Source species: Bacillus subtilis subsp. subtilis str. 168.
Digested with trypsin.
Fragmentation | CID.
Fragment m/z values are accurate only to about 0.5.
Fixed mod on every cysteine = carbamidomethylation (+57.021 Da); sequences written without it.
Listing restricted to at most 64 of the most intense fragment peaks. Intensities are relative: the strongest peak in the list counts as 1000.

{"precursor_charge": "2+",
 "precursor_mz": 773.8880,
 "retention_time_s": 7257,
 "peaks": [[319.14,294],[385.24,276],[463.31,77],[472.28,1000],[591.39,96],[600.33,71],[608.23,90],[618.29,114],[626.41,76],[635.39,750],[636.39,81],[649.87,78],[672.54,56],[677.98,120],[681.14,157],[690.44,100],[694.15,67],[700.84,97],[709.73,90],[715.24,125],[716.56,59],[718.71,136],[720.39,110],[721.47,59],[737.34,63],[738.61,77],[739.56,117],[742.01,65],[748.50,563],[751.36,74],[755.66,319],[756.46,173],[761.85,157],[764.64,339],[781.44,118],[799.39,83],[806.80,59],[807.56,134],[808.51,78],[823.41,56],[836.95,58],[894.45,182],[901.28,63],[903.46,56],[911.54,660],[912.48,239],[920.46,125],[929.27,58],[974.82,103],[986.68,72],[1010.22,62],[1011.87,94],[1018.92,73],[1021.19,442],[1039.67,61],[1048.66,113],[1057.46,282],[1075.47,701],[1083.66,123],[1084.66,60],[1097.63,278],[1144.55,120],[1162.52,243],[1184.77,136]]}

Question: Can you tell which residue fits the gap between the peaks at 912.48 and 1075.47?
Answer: The residue matching the gap of 162.99 is tyrosine (Y), residue mass 163.06.

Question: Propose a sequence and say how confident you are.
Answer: {"GASFSWYIYSPLR": "99%"}

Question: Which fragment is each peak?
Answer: 385.24 = y3, 472.28 = y4, 618.29 = b6-H2O, 635.39 = y5, 748.50 = y6, 764.64 = prec-H2O 2+, 781.44 = b7-H2O, 799.39 = b7, 894.45 = b8-H2O, 911.54 = y7, 912.48 = b8, 1057.46 = b9-H2O, 1075.47 = b9, 1097.63 = y8, 1144.55 = b10-H2O, 1162.52 = b10, 1184.77 = y9

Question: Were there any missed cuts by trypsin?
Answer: None present.

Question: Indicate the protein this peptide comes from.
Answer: Nitrate reductase alpha chain (narG, P42175), residues 100 to 112.

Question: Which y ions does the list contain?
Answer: y3, y4, y5, y6, y7, y8 and y9.